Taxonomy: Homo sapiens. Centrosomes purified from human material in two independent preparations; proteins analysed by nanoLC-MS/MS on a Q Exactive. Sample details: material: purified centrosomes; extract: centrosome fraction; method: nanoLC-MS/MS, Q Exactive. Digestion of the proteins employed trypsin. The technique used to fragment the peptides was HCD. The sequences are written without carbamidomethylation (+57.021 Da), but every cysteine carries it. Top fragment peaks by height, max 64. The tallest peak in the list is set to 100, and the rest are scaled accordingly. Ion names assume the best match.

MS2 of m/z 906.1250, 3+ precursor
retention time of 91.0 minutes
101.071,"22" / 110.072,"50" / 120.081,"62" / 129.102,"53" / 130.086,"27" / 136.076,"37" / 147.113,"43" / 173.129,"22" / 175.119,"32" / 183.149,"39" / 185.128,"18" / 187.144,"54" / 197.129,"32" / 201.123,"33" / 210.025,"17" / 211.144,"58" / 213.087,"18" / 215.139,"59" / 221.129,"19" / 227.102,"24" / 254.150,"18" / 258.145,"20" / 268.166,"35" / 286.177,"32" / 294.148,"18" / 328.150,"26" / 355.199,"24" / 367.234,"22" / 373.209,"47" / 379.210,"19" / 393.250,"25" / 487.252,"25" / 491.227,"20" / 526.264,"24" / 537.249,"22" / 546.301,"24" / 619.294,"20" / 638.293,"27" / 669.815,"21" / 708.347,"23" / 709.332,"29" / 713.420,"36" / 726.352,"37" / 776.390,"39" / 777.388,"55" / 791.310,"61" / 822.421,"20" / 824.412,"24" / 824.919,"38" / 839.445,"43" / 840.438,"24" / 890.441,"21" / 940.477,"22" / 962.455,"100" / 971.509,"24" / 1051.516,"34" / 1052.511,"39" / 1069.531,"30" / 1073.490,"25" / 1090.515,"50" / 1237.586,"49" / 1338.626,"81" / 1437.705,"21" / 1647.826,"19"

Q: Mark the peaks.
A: y1 +K at 147.113, y4 +NRE at 546.301, y6 +TE at 776.390, y8 +GE at 962.455, y9 +Q at 1090.515, y10 +F at 1237.586, y10^2 at 619.294, y11 +T at 1338.626, y11^2 at 669.815, y12 +V at 1437.705, y14 +PL at 1647.826, y14^2 at 824.412, b3 +QLH at 379.210, b6 +EFA at 726.352, b7 +I at 839.445, b8 +T at 940.477, b9 +E at 1069.531, y1-18 at 129.102, y1-17 at 130.086, y2-18 at 258.145, y9-17 at 1073.490, y9-17^2 at 537.249, b4-17 at 491.227, b5-17 at 638.293, b6-18 at 708.347, b6-17 at 709.332, b7-17 at 822.421, b9-18 at 1051.516, b9-17 at 1052.511, b9-18^2 at 526.264, a1 at 101.071, internal VT-28 at 173.129, internal PL-28 at 183.149, internal AI at 185.128, internal IT-28 at 187.144, internal IT-18 at 197.129, internal VT at 201.123, internal PL at 211.144, internal IT at 215.139, internal EP at 227.102, internal AIT-18 at 268.166, internal AIT at 286.177, internal TEP at 328.150, imm(H) at 110.072, imm(F) at 120.081, y14^2 13C at 824.919

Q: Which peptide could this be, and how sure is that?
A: QLHEFAITEPLVTFQGETENREK
Probability: 99%

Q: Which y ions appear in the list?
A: y1, y4, y6, y8, y9, y10, y11, y12 and y14.